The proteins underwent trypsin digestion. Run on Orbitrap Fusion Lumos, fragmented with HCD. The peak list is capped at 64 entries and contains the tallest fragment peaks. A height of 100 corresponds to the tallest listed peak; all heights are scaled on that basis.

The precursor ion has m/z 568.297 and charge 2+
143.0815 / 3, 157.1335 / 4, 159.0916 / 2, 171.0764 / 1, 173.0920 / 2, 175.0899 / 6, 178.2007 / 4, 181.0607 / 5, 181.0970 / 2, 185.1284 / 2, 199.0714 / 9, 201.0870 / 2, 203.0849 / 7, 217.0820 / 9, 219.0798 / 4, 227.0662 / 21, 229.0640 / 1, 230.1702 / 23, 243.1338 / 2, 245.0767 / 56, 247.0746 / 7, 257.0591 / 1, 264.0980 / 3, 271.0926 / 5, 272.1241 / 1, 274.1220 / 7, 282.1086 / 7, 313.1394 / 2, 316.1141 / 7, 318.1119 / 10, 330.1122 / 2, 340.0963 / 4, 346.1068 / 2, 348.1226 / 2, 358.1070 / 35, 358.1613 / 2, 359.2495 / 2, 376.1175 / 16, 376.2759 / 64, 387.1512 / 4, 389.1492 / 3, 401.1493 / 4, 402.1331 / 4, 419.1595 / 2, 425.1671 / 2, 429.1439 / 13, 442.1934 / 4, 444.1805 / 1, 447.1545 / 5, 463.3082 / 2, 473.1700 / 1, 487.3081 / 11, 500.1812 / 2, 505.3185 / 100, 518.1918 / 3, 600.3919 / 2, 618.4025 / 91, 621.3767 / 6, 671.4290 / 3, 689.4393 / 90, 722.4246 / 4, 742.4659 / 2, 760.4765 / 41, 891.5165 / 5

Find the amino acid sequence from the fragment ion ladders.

The precursor sits at m/z 568.297 with charge 2+, so the neutral mass is 1134.579 Da.

Beginning at water plus a proton (19.018), read the y ions from the C-terminus:
y1 376.2759: +357.2581 = K(+229.16)
y2 505.3185: +129.0426 = E
y3 618.4025: +113.0840 = L/I
y4 689.4393: +71.0368 = A
y5 760.4765: +71.0372 = A
y6 891.5165: +131.0400 = M
Mass difference, last y ion to MH+: 244.07 = perhaps D + E, or M(+15.99) + P (order unknown)

Reading the b ions from the N-terminus, with a proton (1.007) as the start:
b2 245.0767: +244.0694 = perhaps D + E, or M(+15.99) + P (order unknown)
b3 376.1175: +131.0408 = M
b4 447.1545: +71.0370 = A
b5 518.1918: +71.0373 = A
Spacing between the final b ion and MH+ minus water: 599.38 = an unresolved gap

Result: [244.0694]MAALEK[TMT6plex], incomplete where a mass is shown. L = Leu or Ile.

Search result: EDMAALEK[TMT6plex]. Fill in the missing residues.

244.0694: ED, 244.070 by calculation
Calculated mass 1134.579 Da; observed 1134.579 Da.

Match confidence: very high, 99%
Fragment ions:
- 143.0815: int(AA)
- 157.1335: int(AL-CO)
- 175.0899: int(MA-CO)
- 185.1284: int(AL)
- 203.0849: int(MA)
- 217.0820: a2
- 219.0798: int(DM-CO)
- 227.0662: b2-H2O
- 230.1702: whole tag
- 243.1338: int(LE)
- 245.0767: b2
- 247.0746: int(DM)
- 274.1220: int(MAA)
- 318.1119: int(DMA)
- 348.1226: a3
- 358.1070: b3-H2O
- 359.2495: y1-NH3
- 376.1175: b3
- 376.2759: y1
- 389.1492: int(DMAA)
- 419.1595: a4
- 429.1439: b4-H2O
- 447.1545: b4
- 487.3081: y2-H2O
- 500.1812: b5-H2O
- 505.3185: y2
- 518.1918: b5
- 600.3919: y3-H2O
- 618.4025: y3
- 671.4290: y4-H2O
- 689.4393: y4
- 742.4659: y5-H2O
- 760.4765: y5
- 891.5165: y6